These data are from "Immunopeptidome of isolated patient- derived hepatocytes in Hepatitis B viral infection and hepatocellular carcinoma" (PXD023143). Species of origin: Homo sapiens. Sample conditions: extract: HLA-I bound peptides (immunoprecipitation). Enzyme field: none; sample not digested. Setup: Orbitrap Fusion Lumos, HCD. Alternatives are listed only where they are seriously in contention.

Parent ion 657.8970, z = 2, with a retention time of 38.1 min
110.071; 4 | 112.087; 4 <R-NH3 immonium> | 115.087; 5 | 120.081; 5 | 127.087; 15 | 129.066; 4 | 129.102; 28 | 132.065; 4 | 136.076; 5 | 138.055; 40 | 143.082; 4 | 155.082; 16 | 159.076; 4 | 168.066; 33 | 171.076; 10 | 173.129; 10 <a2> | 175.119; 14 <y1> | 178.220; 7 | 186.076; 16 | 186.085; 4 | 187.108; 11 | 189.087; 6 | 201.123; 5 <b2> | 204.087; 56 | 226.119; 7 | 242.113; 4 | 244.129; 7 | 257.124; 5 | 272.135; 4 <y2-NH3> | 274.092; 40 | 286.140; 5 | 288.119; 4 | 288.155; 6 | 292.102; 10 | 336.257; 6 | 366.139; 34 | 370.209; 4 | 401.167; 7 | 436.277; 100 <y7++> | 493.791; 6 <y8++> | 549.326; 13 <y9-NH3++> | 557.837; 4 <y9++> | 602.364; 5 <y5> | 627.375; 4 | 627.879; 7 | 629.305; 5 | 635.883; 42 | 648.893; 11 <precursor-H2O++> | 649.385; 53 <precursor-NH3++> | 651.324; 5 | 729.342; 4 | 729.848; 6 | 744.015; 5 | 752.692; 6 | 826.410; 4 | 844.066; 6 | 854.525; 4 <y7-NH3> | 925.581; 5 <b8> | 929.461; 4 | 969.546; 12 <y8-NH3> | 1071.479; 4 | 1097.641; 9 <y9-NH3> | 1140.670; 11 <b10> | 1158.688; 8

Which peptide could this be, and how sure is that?
TVKDLRLVTNR
Posterior probability: 0.99
Lower-ranked matches: none

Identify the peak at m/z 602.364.
That peak, m/z 602.364, is y5: the last 5 residues (LVTNR), charge 1+.

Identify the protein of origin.
Spliceosome associated factor 3, U4/U6 recycling protein (SART3, Q15020), residues 826 to 836.

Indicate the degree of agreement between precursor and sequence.
The m/z calculates to 657.8962, so the error is +1.2 ppm.